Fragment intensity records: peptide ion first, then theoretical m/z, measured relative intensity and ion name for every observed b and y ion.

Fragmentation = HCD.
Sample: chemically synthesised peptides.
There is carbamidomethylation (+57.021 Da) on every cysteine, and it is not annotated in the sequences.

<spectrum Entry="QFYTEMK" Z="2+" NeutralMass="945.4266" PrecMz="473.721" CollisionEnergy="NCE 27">
<m_z>147.113 276.134 278.153 336.157 407.196 409.691 439.198 508.244 669.288 671.307 800.328 818.375</m_z>
<abundance>3401 800 7998 3301 2600 300 200 9800 100 10000 300 1600</abundance>
<label>"y1" "b2" "y2" "y5 2+" "y3" "y6 2+" "b3" "y4" "b5" "y5" "b6" "y6"</label>
</spectrum>

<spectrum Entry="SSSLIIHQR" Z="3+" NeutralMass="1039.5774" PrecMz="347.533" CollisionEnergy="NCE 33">
<m_z>175.071 175.119 220.622 277.164 303.178 333.706 390.248 440.236 553.320 666.405 779.489 866.521</m_z>
<abundance>1700 6602 2600 1200 2600 700 200 8198 10000 6099 700 100</abundance>
<label>"b2" "y1" "y3 2+" "y4 2+" "y2" "y5 2+" "y6 2+" "y3" "y4" "y5" "y6" "y7"</label>
</spectrum>

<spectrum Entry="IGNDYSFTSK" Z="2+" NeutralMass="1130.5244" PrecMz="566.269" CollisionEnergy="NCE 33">
<m_z>147.113 171.113 234.145 285.156 335.193 400.183 482.261 569.293 732.356 847.383 961.426 1018.448</m_z>
<abundance>600 1700 1300 500 2100 600 1801 3301 3301 2300 2700 10000</abundance>
<label>"y1" "b2" "y2" "b3" "y3" "b4" "y4" "y5" "y6" "y7" "y8" "y9"</label>
</spectrum>